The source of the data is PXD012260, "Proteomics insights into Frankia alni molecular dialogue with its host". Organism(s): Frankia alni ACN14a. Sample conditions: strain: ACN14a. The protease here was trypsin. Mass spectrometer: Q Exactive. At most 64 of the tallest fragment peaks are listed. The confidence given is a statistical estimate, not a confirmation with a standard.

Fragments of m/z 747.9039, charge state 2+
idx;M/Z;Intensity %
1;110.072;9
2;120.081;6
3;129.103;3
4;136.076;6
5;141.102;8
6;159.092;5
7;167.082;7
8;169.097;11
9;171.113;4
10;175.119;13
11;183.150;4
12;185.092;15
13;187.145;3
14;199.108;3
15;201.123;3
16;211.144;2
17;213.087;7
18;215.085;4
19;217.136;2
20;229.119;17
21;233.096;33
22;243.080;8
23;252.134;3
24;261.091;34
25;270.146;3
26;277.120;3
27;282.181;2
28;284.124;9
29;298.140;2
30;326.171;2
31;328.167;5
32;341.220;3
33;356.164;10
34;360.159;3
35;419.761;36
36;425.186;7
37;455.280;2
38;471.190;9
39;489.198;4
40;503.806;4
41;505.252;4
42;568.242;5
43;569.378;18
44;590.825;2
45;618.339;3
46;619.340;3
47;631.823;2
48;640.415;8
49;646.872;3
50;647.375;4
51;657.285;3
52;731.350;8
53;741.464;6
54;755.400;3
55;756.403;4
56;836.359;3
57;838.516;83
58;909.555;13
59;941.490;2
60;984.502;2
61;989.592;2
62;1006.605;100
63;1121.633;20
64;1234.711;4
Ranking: {"EMIDPAPTAPLAIR": "99%"}
PTMs: none
Chemical formula: C66H111N17O20S
Precursor error: +1.4 ppm
Matched intensity: 82%
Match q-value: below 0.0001
Protein: ATP synthase subunit a (atpB, Q0RDA8)
Species: Frankia alni
Measured neutral mass: 1493.793 Da
Fragment annotation: 175.12 is y1; 569.38 is y5; 640.42 is y6; 741.46 is y7; 838.52 is y8; 419.76 is y8^2+; 909.56 is y9; 455.28 is y9^2+; 1006.61 is y10; 503.81 is y10^2+; 1121.63 is y11; 1234.71 is y12; 261.09 is b2; 489.20 is b4; 243.08 is b2-H2O; 356.16 is b3-H2O; 471.19 is b4-H2O; 568.24 is b5-H2O; 233.10 is a2; 141.10 is internal PA-CO; 169.10 is internal PA; 171.11 is internal PT-CO; 183.15 is internal PL-CO; 185.09 is internal DP-CO; 199.11 is internal PT; 201.12 is internal ID-CO; 211.14 is internal PL; 213.09 is internal DP; 229.12 is internal ID; 252.13 is internal APT-H2O; 270.15 is internal APT; 282.18 is internal APL; 284.12 is internal DPA; 326.17 is internal IDP; 360.16 is internal MID